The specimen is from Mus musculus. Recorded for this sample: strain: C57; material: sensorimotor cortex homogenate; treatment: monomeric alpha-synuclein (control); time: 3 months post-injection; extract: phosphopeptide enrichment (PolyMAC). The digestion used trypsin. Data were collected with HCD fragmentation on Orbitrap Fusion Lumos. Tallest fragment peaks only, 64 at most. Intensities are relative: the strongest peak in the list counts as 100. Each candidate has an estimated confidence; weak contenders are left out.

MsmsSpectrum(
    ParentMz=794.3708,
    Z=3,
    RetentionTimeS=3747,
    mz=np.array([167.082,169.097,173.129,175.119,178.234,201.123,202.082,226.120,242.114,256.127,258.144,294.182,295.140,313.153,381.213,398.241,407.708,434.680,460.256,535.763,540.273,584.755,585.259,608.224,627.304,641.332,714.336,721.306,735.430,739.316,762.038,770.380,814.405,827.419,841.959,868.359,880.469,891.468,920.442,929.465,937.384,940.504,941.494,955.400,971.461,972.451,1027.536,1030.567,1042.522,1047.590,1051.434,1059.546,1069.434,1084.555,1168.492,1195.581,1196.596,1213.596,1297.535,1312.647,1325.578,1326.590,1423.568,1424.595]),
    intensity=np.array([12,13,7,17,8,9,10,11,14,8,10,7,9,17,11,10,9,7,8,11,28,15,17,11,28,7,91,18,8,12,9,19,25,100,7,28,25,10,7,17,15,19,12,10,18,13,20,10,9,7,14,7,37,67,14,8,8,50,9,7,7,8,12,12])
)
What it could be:
* RSS(+79.97)AGSLESNVEGSIISSPHMR | 45%
* RS(+79.97)SAGSLESNVEGSIISSPHMR | 45%
* RSSAGS(+79.97)LESNVEGSIISSPHMR | 10%
The doubt is over which residue is modified.
From protein: IQ motif and Sec7 domain 1 (Iqsec1, E9PUA3)
Protein positions: 922-943
Protein's organism: Mus musculus
What each peak is for the leading candidate: y1 = 175.119, y4 = 540.273, y5 = 627.304, y6 = 714.336, y7 = 827.419, y8 = 940.504, y9 = 1027.536, y10 = 1084.555, y11 = 1213.596, b7 = 739.316, b8 = 868.359, b8^2 = 434.680, b9 = 955.400, b10 = 1069.434, b11 = 1168.492, b11^2 = 584.755, b12 = 1297.535, b14^2 = 721.306, y11-H2O = 1195.581, b6-H2O = 608.224, b7-H3PO4 = 641.332, b8-H3PO4 = 770.380, b9-H2O = 937.384, b10-H3PO4 = 971.461, b10-H2O = 1051.434, b11-H3PO4^2 = 535.763, b14-H2O = 1423.568, SL-CO internal = 173.129, SL internal = 201.123, SN internal = 202.082, GSL internal = 258.144, b11^2 isotope = 585.259